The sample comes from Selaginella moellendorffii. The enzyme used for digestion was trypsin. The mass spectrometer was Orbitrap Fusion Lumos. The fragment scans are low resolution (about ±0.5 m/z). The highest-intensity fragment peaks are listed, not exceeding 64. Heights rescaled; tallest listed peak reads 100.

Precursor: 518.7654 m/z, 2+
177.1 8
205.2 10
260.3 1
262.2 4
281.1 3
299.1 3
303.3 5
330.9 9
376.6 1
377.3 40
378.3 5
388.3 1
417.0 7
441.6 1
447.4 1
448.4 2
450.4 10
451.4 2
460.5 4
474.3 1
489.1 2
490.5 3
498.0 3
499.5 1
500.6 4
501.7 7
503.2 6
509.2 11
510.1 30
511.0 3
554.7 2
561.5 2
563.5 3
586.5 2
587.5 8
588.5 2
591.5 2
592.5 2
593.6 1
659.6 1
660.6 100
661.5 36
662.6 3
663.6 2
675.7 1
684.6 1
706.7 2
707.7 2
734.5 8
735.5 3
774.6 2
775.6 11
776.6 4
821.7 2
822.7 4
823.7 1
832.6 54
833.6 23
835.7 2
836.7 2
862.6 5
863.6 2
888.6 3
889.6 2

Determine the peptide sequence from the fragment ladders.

A neutral mass of 1035.516 Da follows from the precursor at m/z 518.7654 with charge 2+.

y series, read from the C-terminus, starting from water plus a proton (19.018):
y2 303.3: +284.3 = possibly F + H, or H + M(+15.99), or K/Q + R
y3 450.4: +147.1 = F
y4 563.5: +113.1 = L/I
y5 660.6: +97.1 = P
y6 775.6: +115.0 = D
y7 832.6: +57.0 = G
Remainder from the last y ion to MH+: 203.9 = possibly C + T, or F + G, or G + M(+15.99)

Reading from the N-terminal end, the b series starts at a proton (1.007):
b2 205.2: +204.2 = possibly C + T, or F + G, or G + M(+15.99)
b3 262.2: +57.0 = G
b4 377.3: +115.1 = D
b6 587.5: +210.2 = possibly L/I + P
b7 734.5: +147.0 = F
b8 862.6: +128.1 = K/Q
Subtracting water and the last b ion from MH+: 155.9 = R

What the steps support is {204.2}GDPLF(K/Q)R; they leave the rest open. L is written for L/I.

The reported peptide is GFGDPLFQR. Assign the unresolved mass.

204.2: GF, 204.090 by calculation
Whole peptide: calculated 1035.514 Da, measured 1035.516.

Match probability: 99%
Interpreted peaks: b2+ at 205.2 | b3+ at 262.2 | y2+ at 303.3 | y5++ at 330.9 | b4+ at 377.3 | b4+ 13C at 378.3 | y7++ at 417.0 | y3+ at 450.4 | y3+ 13C at 451.4 | y8++ at 490.5 | p-H2O++ at 510.1 | y4+ at 563.5 | b6+ at 587.5 | b6+ 13C at 588.5 | y5+ at 660.6 | y5+ 13C at 661.5 | b7+ at 734.5 | b7+ 13C at 735.5 | y6+ at 775.6 | y6+ 13C at 776.6 | y7+ at 832.6 | y7+ 13C at 833.6 | b8+ at 862.6 | b8+ 13C at 863.6